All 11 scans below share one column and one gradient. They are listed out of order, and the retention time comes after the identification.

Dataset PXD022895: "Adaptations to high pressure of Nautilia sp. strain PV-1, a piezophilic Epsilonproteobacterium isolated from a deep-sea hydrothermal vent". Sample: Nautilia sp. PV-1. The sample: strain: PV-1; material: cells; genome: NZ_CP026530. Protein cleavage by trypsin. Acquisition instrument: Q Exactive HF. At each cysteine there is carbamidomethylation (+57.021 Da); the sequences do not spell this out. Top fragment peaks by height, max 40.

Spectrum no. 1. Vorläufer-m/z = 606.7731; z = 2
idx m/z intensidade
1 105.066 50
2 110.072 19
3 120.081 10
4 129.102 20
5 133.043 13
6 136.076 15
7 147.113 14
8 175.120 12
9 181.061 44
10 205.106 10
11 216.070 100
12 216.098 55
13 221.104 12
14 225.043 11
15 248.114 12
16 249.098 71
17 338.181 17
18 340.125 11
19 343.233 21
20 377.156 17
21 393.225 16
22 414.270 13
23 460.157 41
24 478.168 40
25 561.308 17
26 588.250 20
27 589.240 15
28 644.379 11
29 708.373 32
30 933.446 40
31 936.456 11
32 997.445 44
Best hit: SQCEFM(+15.99)APVK (almost certain)
Identified fragments:
147.113,y1
343.233,y3
414.270,y4
561.308,y5
708.373,y6
997.445,y8
216.098,b2
129.102,y1-H2O
644.379,y6-CH4SO
933.446,y8-CH4SO
120.081,F immonium
133.043,C(cam) immonium
tR = 55.8 min

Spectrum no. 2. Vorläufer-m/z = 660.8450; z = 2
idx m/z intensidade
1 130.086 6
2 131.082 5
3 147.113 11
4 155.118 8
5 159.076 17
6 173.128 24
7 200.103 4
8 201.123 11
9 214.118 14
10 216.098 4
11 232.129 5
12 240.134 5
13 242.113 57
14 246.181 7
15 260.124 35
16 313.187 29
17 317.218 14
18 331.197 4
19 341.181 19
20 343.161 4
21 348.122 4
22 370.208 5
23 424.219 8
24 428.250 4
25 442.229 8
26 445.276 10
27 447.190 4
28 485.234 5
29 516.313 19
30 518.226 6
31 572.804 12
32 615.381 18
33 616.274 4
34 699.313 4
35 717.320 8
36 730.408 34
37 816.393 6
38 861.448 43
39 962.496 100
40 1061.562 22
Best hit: TGTVTMDVAQAVK (almost certain)
Identified fragments:
147.113,y1
246.181,y2
317.218,y3
445.276,y4
516.313,y5
615.381,y6
730.408,y7
861.448,y8
962.496,y9
1061.562,y10
159.076,b2
260.124,b3
130.086,y1-NH3
428.250,y4-NH3
572.804,y11-H2O 2+
242.113,b3-H2O
341.181,b4-H2O
442.229,b5-H2O
131.082,a2
232.129,a3
173.128,internal-TV-CO
200.103,internal-AQ
201.123,internal-TV
348.122,internal-TMD
370.208,internal-VAQA
447.190,internal-VTMD
tR = 80.3 min

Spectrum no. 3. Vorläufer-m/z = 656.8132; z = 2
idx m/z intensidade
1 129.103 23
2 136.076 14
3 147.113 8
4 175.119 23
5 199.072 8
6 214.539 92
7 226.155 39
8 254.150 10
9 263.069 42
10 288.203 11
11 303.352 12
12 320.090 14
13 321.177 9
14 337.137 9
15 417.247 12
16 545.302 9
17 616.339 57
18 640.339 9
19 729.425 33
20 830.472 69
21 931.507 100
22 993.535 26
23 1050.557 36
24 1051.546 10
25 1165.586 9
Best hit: M(+15.99)DGYTLAQEIR (almost certain)
Identified fragments:
175.119,y1
288.203,y2
417.247,y3
545.302,y4
616.339,y5
729.425,y6
830.472,y7
993.535,y8
1050.557,y9
1165.586,y10
263.069,b2
320.090,b3
199.072,b2-CH4SO
136.076,Y immonium
tR = 82.0 min

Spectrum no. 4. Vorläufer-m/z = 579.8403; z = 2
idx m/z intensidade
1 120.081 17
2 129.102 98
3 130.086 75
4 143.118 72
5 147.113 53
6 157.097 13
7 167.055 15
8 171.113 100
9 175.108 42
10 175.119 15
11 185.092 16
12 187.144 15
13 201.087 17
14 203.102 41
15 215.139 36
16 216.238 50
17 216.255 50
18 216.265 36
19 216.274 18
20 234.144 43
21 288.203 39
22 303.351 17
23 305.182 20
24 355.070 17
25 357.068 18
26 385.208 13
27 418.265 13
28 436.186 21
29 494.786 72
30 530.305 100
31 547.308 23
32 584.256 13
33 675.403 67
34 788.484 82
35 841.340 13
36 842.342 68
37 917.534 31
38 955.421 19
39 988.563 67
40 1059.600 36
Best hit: VAAELKELASK (almost certain)
Identified fragments:
147.113,y1
234.144,y2
305.182,y3
418.265,y4
547.308,y5
675.403,y6
788.484,y7
917.534,y8
988.563,y9
494.786,y9 2+
1059.600,y10
530.305,y10 2+
171.113,b2
129.102,y1-H2O
130.086,y1-NH3
143.118,a2
201.087,internal-AE
385.208,internal-AAEL
tR = 60.1 min

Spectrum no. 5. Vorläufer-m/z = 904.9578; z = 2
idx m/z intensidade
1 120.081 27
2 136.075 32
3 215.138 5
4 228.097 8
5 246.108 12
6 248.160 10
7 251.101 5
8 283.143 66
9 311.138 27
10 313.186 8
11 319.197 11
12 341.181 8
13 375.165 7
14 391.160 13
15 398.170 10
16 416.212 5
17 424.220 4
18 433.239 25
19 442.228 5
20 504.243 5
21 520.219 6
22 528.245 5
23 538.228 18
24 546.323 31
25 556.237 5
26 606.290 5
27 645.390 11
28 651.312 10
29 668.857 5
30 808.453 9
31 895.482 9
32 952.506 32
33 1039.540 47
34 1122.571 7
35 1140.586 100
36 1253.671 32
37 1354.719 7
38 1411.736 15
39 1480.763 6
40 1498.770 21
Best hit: FYSGTITSGSYVLNATK (almost certain)
Identified fragments:
248.160,y2
319.197,y3
433.239,y4
546.323,y5
645.390,y6
808.453,y7
895.482,y8
952.506,y9
1039.540,y10
1140.586,y11
1253.671,y12
1354.719,y13
1411.736,y14
1498.770,y15
311.138,b2
398.170,b3
556.237,b5
416.212,y4-NH3
1122.571,y11-H2O
668.857,y13-H2O 2+
1480.763,y15-H2O
538.228,b5-H2O
651.312,b6-H2O
283.143,a2
528.245,a5
215.138,internal-TI
228.097,internal-SGT-H2O
246.108,internal-SGT
251.101,internal-YS
120.081,F immonium
136.075,Y immonium
tR = 112.7 min

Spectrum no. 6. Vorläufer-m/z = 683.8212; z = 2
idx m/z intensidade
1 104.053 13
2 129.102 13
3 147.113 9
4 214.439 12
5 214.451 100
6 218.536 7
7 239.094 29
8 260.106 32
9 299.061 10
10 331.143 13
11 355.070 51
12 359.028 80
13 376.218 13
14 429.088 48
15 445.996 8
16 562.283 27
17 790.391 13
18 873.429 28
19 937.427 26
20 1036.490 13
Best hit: GAMAVM(+15.99)DIADSAAK (almost certain)
Identified fragments:
147.113,y1
376.218,y4
562.283,y6
790.391,y8
937.427,y9
1036.490,y10
260.106,b3
331.143,b4
129.102,y1-H2O
873.429,y9-CH4SO
104.053,M immonium
tR = 75.9 min

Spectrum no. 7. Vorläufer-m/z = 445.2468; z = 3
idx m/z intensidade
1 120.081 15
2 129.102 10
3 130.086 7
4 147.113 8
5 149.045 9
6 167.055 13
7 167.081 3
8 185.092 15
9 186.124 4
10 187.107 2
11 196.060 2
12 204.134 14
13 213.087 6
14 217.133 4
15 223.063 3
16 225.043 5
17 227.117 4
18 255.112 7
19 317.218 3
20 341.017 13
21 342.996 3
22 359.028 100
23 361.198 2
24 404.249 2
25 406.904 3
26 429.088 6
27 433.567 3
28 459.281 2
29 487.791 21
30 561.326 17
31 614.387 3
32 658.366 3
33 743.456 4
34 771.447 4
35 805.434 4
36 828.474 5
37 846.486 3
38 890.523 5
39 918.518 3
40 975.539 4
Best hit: DPFGFRPLSLGK (almost certain)
Identified fragments:
147.113,y1
204.134,y2
317.218,y3
404.249,y4
614.387,y6
459.281,y8 2+
487.791,y9 2+
561.326,y10 2+
406.904,y11 3+
213.087,b2
129.102,y1-H2O
130.086,y1-NH3
186.124,y2-H2O
187.107,y2-NH3
185.092,a2
361.198,internal-GFR
120.081,F immonium
tR = 125.0 min

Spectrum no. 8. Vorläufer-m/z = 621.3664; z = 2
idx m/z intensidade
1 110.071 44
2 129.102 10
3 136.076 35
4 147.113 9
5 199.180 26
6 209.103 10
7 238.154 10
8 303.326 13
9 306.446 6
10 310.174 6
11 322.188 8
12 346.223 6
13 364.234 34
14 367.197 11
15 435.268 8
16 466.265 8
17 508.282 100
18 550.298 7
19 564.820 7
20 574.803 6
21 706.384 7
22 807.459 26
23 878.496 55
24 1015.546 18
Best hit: LLHAIEVVGYK (almost certain)
Identified fragments:
147.113,y1
310.174,y2
367.197,y3
466.265,y4
807.459,y7
878.496,y8
1015.546,y9
508.282,y9 2+
564.820,y10 2+
364.234,b3
435.268,b4
129.102,y1-H2O
346.223,b3-H2O
199.180,a2
209.103,internal-HA
322.188,internal-LHA
110.071,H immonium
136.076,Y immonium
tR = 91.9 min

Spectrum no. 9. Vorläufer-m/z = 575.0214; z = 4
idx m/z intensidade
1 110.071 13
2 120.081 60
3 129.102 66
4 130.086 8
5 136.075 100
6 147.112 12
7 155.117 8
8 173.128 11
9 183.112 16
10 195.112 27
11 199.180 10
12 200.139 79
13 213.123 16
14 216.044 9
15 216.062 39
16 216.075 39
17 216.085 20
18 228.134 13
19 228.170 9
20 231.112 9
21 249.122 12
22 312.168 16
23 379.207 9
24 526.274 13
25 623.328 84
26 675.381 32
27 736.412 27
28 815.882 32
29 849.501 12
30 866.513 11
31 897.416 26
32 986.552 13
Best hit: NIEFYSMCEHHILPFFGR (almost certain)
Identified fragments:
379.207,y3
526.274,y4
623.328,y5
312.168,y5 2+
736.412,y6
849.501,y7
986.552,y8
815.882,y13 2+
897.416,y14 2+
228.134,b2
200.139,a2
110.071,H immonium
120.081,F immonium
136.075,Y immonium
tR = 135.8 min

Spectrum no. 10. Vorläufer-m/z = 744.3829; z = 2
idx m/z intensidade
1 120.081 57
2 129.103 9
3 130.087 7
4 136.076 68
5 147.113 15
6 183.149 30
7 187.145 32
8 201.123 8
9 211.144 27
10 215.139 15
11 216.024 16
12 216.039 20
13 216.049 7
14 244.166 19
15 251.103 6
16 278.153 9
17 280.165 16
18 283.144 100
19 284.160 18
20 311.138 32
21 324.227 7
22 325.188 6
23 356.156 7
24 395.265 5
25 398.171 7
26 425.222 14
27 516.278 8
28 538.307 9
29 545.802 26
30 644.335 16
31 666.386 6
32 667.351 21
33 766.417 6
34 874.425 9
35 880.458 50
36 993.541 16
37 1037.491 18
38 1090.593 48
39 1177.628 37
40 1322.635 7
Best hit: FYSPLNVEIFMK (almost certain)
Identified fragments:
147.113,y1
278.153,y2
425.222,y3
538.307,y4
667.351,y5
766.417,y6
880.458,y7
993.541,y8
1090.593,y9
545.802,y9 2+
1177.628,y10
311.138,b2
398.171,b3
129.103,y1-H2O
130.087,y1-NH3
283.144,a2
183.149,internal-PL-CO
211.144,internal-PL
251.103,internal-YS
325.188,internal-PLN
666.386,internal-PLNVEI
120.081,F immonium
136.076,Y immonium
Probable co-eluting peptide: TLSIVPLLAGGGLYETGAGGSAPK [z=3] - b2 215.139, y2 244.166, y6 516.278, y8 644.335, y10 874.425, y11 1037.491
tR = 145.4 min

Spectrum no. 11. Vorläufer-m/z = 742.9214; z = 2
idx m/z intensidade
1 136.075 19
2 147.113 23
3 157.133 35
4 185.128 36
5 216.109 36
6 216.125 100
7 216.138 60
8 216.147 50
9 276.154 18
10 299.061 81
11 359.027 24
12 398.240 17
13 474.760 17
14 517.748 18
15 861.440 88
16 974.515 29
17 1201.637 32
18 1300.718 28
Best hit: AIVNLINLDKDEK (almost certain)
Identified fragments:
147.113,y1
276.154,y2
861.440,y7
974.515,y8
1201.637,y10
1300.718,y11
185.128,b2
398.240,b4
157.133,a2
tR = 109.8 min